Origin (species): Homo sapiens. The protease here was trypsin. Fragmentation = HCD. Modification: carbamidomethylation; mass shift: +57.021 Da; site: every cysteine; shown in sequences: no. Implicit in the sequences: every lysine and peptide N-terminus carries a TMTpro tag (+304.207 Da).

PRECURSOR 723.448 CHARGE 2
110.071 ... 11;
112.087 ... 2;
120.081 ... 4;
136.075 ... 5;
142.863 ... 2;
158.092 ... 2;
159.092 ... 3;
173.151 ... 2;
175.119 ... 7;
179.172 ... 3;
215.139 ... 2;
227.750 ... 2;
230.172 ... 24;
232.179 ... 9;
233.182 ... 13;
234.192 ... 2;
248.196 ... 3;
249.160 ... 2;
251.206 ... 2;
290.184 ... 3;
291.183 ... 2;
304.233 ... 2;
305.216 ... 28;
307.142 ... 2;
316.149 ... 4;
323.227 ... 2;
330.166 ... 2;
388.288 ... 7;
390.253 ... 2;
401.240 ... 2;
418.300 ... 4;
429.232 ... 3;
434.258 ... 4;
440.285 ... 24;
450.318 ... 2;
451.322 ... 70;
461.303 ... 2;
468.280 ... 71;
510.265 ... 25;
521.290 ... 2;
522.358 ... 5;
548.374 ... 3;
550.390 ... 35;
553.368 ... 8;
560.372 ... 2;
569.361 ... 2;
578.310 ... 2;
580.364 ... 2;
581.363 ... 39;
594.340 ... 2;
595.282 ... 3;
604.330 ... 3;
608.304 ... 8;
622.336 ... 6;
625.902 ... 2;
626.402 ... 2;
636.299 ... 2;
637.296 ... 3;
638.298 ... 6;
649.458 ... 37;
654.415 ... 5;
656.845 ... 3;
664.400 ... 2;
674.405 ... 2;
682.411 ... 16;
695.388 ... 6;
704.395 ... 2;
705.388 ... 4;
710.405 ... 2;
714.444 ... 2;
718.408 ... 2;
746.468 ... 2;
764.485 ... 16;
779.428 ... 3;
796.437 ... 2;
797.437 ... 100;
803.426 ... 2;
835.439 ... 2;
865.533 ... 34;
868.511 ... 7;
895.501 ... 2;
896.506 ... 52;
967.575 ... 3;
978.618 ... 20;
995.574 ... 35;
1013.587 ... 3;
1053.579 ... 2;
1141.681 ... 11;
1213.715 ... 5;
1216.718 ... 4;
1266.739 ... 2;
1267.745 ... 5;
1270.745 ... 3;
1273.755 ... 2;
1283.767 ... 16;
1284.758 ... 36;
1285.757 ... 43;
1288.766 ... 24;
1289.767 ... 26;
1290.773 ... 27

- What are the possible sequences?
  YITDVVK, probability 99%

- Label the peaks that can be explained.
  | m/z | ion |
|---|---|
| 797.44 | b4+ |
| 468.28 | b1+ |
| 451.32 | y1+ |
| 896.51 | b5+ |
| 581.36 | b2+ |
| 649.46 | y3+ |
| 550.39 | y2+ |
| 995.57 | b6+ |
| 865.53 | y5+ |
| 305.22 | cleaved tag |
| 440.29 | a1+ |
| 978.62 | y6+ |
| 682.41 | b3+ |
| 764.49 | y4+ |
| 553.37 | a2+ |
| 868.51 | a5+ |
| 654.42 | a3+ |
| 136.08 | immonium Y |
| 316.15 | internal-TDV |
| 967.58 | a6+ |
| 429.23 | internal-ITDV |
| 779.43 | b4-H2O+ |
| 714.44 | prec-H2O++ |
| 330.17 | internal-ITD |
| 664.40 | b3-H2O+ |
| 215.14 | internal-IT |
| 746.47 | y4-H2O+ |

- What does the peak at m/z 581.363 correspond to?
  The m/z 581.363 peak is b2+, meaning the first 2 residues (YI), charge 1+.

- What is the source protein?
  Small subunit processome component 20 homolog (UTP20, O75691), residues 1426 to 1432.

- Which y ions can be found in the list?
  y1, y2, y3, y4, y5 and y6.